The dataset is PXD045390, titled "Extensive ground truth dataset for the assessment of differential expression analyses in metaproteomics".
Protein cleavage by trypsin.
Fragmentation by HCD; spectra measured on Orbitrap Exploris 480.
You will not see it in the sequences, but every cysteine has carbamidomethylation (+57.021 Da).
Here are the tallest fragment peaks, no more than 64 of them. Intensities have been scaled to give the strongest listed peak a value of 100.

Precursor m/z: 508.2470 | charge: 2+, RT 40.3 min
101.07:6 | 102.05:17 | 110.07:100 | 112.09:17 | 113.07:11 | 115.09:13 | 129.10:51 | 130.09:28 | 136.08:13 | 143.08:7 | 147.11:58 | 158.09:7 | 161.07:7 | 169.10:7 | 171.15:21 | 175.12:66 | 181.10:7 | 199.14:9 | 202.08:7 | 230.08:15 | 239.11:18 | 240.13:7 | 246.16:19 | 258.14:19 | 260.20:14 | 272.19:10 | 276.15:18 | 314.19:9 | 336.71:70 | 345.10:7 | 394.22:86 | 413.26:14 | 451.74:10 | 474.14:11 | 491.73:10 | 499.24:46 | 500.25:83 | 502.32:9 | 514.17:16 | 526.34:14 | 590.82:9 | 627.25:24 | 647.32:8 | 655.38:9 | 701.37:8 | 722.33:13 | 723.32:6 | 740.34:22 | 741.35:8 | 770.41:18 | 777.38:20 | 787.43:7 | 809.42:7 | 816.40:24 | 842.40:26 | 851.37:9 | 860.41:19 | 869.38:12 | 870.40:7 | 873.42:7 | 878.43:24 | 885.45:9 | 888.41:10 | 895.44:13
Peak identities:
147.11,y1
276.15,y2
502.32,y4
777.38,y6
878.43,y7
239.11,b2
514.17,b4
627.25,b5
740.34,b6
869.38,b7
129.10,y1-H2O
130.09,y1-NH3
258.14,y2-H2O
860.41,y7-H2O
722.33,b6-H2O
851.37,b7-H2O
499.24,precursor-H2O++
102.05,E immonium
110.07,H immonium
Shortlist:
1. HTCDLLEK - 0.99
Calculated monoisotopic mass: 1014.4804 Da
Error: -1.0 ppm
Matched intensity: 41%
Bond coverage: 6 of 7
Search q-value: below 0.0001
Organism: Rhizobium johnstonii
Neutral mass: 1014.479 Da